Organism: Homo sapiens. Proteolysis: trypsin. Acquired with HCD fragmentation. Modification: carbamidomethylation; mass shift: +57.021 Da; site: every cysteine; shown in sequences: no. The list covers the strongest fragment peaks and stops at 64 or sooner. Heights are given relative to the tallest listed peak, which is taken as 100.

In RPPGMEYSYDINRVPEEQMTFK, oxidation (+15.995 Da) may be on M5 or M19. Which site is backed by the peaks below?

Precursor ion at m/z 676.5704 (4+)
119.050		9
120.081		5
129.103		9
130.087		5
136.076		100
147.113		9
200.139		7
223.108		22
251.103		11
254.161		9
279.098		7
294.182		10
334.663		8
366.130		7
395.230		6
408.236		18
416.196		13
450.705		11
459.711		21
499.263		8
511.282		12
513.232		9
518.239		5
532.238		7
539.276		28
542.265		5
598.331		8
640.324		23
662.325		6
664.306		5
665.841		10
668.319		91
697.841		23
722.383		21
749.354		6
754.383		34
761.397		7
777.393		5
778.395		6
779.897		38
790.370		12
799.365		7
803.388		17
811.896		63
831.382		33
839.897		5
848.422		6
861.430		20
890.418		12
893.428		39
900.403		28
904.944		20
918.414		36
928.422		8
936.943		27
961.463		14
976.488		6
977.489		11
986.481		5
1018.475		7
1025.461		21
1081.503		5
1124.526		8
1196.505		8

Compatible with b6 at 668.319, y13(2+) at 811.896 and y14(2+) at 893.428: M19. Not compatible: M5. It is on M19, making the peptide RPPGMEYSYDINRVPEEQM(+15.99)TFK.

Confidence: near certain
Ion assignments: 120.081 = immonium F | 129.103 = y1-18 | 130.087 = y1-17 | 136.076 = immonium Y | 147.113 = y1 | 223.108 = int(YS-28) | 251.103 = int(YS) | 254.161 = b2 | 279.098 = int(YD) | 294.182 = y2 | 334.663 = b6(2+) | 366.130 = int(SYD) | 395.230 = y3 | 408.236 = b4 | 416.196 = b7(2+) | 450.705 = b8-18(2+) | 459.711 = b8(2+) | 499.263 = int(DINR) | 511.282 = a5 | 513.232 = y8(2+) | 532.238 = b9-18(2+) | 539.276 = b5 | 542.265 = y4 | 640.324 = a6 | 665.841 = y11-64(2+) | 668.319 = b6 | 697.841 = y11(2+) | 722.383 = y12-64(2+) | 754.383 = y12(2+) | 779.897 = y13-64(2+) | 790.370 = b13(2+) | 799.365 = y6 | 803.388 = y13-17(2+) | 811.896 = y13(2+) | 831.382 = b7 | 839.897 = b14(2+) | 861.430 = y14-64(2+) | 890.418 = a8 | 893.428 = y14(2+) | 900.403 = b8-18 | 904.944 = y15-64(2+) | 918.414 = b8 | 936.943 = y15(2+) | 961.463 = y8-64 | 986.481 = y16-64(2+) | 1018.475 = y16(2+) | 1025.461 = y8 | 1081.503 = b18(2+) | 1124.526 = y9 | 1196.505 = b10